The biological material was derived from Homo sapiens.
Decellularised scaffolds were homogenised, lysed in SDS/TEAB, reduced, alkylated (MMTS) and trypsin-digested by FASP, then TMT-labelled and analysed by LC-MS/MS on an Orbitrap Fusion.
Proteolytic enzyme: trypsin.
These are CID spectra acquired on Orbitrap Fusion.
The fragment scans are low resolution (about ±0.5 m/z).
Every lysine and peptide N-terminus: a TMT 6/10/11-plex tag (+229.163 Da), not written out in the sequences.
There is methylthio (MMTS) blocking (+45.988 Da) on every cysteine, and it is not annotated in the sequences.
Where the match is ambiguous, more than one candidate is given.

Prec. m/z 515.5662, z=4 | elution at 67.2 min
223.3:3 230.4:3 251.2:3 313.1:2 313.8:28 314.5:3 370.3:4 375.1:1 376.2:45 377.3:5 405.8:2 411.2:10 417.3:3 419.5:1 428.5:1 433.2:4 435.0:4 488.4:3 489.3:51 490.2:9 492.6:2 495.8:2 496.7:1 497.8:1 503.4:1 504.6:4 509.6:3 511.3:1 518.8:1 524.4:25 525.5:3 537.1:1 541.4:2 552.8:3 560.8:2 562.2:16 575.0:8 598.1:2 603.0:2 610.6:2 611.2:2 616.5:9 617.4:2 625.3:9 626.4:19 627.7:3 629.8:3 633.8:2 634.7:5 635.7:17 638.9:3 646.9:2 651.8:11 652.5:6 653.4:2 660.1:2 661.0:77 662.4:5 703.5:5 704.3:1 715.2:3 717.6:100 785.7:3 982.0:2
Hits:
1. CKELGITALHIK (0.99)
Formula: C84[13C]12H166N19[15N]3O22S2; Bond coverage: 8 of 11; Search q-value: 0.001; Protein's organism: Homo sapiens; Observed mass: 2058.236 Da
Peak annotations: 313.8 y(3)^2, 370.3 y(4)^2, 376.2 y(1), 377.3 y(1) 13C, 405.8 y(5)^2, 433.2 b(3)^2, 489.3 y(2), 490.2 y(2) 13C, 524.4 b(10)^3, 562.2 b(11)^3, 575.0 b(6)^2, 616.5 b(7)-H2O^2, 625.3 b(7)^2, 626.4 y(3), 651.8 b(8)-H2O^2, 661.0 b(8)^2, 662.4 y(10)^2, 717.6 b(9)^2